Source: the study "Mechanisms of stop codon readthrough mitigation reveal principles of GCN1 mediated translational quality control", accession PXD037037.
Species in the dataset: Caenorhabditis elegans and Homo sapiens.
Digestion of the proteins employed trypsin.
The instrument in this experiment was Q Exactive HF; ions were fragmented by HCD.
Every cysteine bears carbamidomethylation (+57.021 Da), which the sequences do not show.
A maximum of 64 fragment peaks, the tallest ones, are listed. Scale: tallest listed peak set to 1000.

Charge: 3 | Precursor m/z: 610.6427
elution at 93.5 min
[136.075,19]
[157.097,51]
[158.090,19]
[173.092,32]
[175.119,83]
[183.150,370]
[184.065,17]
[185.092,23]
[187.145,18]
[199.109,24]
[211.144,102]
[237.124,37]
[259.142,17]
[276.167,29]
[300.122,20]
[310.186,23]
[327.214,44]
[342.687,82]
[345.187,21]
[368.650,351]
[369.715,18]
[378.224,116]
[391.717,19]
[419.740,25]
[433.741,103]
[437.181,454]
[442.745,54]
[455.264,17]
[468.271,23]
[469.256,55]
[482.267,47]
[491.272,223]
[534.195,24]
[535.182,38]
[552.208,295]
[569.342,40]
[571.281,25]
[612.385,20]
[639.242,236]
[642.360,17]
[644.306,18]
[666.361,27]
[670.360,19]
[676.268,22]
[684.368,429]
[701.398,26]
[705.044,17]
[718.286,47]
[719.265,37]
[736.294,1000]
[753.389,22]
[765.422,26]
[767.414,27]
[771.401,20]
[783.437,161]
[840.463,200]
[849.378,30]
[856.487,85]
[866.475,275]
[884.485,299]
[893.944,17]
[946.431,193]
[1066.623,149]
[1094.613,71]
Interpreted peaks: no ion series assigned
Possible sequences: no peptide assigned